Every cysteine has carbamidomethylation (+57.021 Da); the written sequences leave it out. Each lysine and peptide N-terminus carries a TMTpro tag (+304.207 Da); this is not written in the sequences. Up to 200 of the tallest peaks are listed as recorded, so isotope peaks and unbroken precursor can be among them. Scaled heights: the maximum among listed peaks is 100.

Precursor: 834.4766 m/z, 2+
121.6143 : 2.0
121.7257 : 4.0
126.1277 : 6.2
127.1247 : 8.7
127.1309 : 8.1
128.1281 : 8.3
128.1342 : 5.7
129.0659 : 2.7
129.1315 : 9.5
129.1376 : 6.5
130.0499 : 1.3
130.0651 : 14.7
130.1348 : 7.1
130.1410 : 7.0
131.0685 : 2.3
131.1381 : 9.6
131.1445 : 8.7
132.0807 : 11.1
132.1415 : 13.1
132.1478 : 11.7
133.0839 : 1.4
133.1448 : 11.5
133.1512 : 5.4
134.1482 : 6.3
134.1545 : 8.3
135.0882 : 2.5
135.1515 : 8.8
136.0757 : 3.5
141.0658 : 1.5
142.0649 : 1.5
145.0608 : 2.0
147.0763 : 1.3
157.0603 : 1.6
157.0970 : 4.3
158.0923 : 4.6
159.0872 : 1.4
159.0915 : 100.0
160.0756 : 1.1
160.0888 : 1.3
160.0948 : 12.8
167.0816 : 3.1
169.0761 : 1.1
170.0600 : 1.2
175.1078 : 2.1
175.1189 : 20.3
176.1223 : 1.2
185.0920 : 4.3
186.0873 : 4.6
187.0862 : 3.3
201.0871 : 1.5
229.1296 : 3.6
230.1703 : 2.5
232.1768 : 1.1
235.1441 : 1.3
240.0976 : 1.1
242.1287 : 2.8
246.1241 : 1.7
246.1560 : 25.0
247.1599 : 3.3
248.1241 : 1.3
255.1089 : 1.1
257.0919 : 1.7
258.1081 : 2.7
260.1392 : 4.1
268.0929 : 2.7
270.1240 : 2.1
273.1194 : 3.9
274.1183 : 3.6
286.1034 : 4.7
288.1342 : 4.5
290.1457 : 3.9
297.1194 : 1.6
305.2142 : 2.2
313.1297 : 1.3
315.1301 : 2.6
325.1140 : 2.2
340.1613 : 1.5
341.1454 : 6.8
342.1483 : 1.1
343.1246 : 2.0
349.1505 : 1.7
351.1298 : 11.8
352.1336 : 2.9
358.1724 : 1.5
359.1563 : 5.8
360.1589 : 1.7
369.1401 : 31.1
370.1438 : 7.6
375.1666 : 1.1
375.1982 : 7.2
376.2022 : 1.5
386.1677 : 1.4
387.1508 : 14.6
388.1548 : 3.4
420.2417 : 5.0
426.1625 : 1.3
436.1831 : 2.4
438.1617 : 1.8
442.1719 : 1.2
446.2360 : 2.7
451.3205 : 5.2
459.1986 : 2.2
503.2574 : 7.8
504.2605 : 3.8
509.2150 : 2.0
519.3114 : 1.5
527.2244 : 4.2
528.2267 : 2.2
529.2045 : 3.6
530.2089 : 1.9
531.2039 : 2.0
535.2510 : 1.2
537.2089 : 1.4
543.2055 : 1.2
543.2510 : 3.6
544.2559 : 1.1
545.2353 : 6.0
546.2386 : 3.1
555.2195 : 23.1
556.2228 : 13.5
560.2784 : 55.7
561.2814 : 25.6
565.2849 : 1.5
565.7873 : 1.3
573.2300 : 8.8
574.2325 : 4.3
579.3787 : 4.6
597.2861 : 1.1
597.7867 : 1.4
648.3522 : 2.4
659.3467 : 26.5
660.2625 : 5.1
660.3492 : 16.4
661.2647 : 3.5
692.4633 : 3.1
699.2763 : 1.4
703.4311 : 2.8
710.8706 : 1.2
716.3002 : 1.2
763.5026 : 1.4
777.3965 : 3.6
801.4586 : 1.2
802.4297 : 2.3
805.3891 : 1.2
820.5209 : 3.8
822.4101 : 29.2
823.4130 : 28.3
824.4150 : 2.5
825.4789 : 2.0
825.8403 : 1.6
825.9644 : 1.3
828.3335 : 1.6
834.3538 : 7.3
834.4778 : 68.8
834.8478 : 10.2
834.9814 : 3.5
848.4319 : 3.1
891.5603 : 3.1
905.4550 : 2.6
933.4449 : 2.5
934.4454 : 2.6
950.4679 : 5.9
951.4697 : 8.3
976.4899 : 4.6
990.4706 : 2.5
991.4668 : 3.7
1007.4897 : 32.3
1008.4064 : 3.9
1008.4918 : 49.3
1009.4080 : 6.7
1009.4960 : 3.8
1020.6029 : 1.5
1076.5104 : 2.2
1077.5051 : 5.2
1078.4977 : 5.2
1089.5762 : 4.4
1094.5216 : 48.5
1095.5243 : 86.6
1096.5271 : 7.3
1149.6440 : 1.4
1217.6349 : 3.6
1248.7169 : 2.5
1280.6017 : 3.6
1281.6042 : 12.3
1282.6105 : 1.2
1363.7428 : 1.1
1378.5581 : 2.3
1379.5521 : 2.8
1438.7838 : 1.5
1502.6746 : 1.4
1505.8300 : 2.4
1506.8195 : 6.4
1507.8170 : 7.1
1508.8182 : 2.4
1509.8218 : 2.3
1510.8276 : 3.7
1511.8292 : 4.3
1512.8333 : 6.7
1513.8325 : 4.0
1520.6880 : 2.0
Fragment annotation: 451.3205 (y1 +K); 579.3787 (y2 +Q); 692.4633 (y3 +L); 763.5026 (y4 +A); 820.5209 (y5 +G); 891.5603 (y6 +A); 1020.6029 (y7 +E); 1149.6440 (y8 +E); 1248.7169 (y9 +V); 420.2417 (b1 +D); 519.3114 (b2 +V); 648.3522 (b3 +E); 777.3965 (b4 +E); 848.4319 (b5 +A); 905.4550 (b6 +G); 976.4899 (b7 +A); 1089.5762 (b8 +L); 1217.6349 (b9 +Q); 825.4789 (precursor-H2O^2); 825.9644 (precursor-NH3^2); 834.4778 (precursor^2); 305.2142 (whole tag); 126.1277 (tag reporter); 127.1247 (tag reporter); 127.1309 (tag reporter); 128.1281 (tag reporter); 128.1342 (tag reporter); 129.1315 (tag reporter); 129.1376 (tag reporter); 130.1348 (tag reporter); 130.1410 (tag reporter); 131.1381 (tag reporter); 131.1445 (tag reporter); 132.1415 (tag reporter); 132.1478 (tag reporter); 133.1448 (tag reporter); 133.1512 (tag reporter); 134.1482 (tag reporter); 134.1545 (tag reporter); 135.1515 (tag reporter); 834.9814 (precursor^2 iso1)
Sequence: DVEEAGALQK - high
Modified residues: only the fixed ones
Elemental formula: C60[13C]14H124N14[15N]4O24
Matched intensity: 21%
Backbone bonds with an ion: 9 of 9
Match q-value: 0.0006
Precursor neutral mass: 1666.939 Da
Stretches of unproven order: none

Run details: Taxonomy: Mus musculus. Sample details: extract: streptavidin-enriched biotinylated proteins; fraction: fraction 3. The digestion used trypsin. The technique used to fragment the peptides was HCD.